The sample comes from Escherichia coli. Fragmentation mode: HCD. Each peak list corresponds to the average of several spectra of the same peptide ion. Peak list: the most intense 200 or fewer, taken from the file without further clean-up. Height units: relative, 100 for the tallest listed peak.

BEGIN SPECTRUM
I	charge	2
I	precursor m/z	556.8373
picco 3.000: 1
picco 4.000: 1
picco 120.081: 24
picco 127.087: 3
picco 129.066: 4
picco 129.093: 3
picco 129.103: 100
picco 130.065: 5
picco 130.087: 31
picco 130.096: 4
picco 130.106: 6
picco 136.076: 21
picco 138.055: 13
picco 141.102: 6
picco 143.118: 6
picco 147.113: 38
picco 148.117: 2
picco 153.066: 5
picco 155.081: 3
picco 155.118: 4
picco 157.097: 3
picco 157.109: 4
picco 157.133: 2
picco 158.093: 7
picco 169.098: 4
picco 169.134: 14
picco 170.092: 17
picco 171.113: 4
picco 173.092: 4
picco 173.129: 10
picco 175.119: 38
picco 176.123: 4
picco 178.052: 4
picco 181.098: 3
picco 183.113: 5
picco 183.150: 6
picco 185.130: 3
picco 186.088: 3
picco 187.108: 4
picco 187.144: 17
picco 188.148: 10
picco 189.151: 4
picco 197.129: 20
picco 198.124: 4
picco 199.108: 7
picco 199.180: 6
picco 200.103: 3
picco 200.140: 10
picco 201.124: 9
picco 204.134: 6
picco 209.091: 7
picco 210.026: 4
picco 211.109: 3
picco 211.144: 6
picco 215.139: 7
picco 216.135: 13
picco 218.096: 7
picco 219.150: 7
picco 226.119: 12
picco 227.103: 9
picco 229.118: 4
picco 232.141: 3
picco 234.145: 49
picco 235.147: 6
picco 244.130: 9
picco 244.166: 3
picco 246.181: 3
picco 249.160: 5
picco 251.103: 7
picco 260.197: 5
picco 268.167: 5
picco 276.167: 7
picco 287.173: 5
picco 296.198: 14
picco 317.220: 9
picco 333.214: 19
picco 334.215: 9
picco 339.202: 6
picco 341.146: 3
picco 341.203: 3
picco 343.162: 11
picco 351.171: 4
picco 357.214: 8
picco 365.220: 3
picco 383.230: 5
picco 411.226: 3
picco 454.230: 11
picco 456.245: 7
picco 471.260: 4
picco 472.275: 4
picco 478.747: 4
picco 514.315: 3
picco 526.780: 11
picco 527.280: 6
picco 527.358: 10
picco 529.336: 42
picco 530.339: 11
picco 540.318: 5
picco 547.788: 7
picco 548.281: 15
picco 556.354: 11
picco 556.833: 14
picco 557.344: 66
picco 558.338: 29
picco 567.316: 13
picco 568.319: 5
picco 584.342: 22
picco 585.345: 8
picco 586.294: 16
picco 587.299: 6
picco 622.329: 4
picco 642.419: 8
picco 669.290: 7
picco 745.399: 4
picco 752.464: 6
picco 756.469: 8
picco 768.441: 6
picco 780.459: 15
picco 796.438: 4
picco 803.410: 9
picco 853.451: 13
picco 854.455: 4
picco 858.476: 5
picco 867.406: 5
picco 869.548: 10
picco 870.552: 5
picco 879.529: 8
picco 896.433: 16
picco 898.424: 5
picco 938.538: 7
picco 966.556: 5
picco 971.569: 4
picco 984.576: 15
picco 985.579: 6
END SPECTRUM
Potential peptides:
1. KDLNLPVVSK: 99%
Modifications: none | Molecular formula: C50H89N13O15 | Matched intensity: 44% | Cleavages seen: 9 of 9 | Stretches of unproven order: none
Marked peaks:
129.10	y1-H2O+
234.15	y2+
529.34	y5+
147.11	y1+
130.09	y1-NH3+
584.34	b5+
333.21	y3+
780.46	b7+
984.58	y9+
556.83	precursor++
296.20	internal-PVV
567.32	b5-NH3+
216.14	a2+
226.12	b2-H2O+
556.35	a5+
343.16	internal-DLN
530.34	y5+ isotope
454.23	b4-NH3+
869.55	y8+
244.13	b2+
334.22	y3+ isotope
227.10	b2-NH3+
642.42	y6+
585.35	b5+ isotope
879.53	b8+
357.21	b3+
756.47	y7+
456.25	internal-DLNL
985.58	y9+ isotope
339.20	b3-H2O+
235.15	y2+ isotope
752.46	a7+
383.23	internal-PVVS
966.56	b9+
568.32	b5-NH3+ isotope
870.55	y8+ isotope
471.26	b4+
341.20	b6++
148.12	y1+ isotope